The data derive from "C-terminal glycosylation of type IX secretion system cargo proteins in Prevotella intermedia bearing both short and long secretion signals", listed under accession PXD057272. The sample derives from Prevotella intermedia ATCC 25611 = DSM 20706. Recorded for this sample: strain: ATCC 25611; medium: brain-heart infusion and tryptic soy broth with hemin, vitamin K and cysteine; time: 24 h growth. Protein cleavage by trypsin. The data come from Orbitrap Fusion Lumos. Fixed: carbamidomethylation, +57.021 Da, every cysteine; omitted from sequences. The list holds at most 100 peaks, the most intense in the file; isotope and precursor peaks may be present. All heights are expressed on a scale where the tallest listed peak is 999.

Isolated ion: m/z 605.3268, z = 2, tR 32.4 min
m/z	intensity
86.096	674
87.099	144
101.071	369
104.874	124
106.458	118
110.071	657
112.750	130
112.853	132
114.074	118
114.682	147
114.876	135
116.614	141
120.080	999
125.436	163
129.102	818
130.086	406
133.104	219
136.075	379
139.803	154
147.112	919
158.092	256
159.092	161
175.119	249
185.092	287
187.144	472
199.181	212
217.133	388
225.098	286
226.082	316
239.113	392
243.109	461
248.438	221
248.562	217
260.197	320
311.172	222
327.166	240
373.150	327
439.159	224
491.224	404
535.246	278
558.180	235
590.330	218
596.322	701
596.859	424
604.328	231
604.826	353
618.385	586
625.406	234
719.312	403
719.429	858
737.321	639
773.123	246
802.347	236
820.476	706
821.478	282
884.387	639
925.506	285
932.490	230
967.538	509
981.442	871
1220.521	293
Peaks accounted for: 147.112 [y1 +K], 260.197 [y2 +I], 618.385 [y6], 719.429 [y7 +T], 820.476 [y8 +T], 967.538 [y9 +F], 243.109 [b2 +QN], 491.224 [b4 +FT], 129.102 [y1-H2O], 130.086 [y1-NH3], 225.098 [b2-H2O], 226.082 [b2-NH3], 373.150 [b3-NH3], 101.071 [a1], 596.322 [p-H2O(2+)], 86.096 [immonium L/I], 120.080 [immonium F], 87.099 [immonium L/I M+1], 821.478 [y8 M+1]
Match: QNFTTSASLIK [confident]
Modified residues: none; Calculated monoisotopic mass: 1208.6401 Da; Precursor error: -0.9 ppm; Explained intensity: 46%; Bond coverage: 6 of 10; Order not fixed by the main ion series: Q1-N2, S6-L9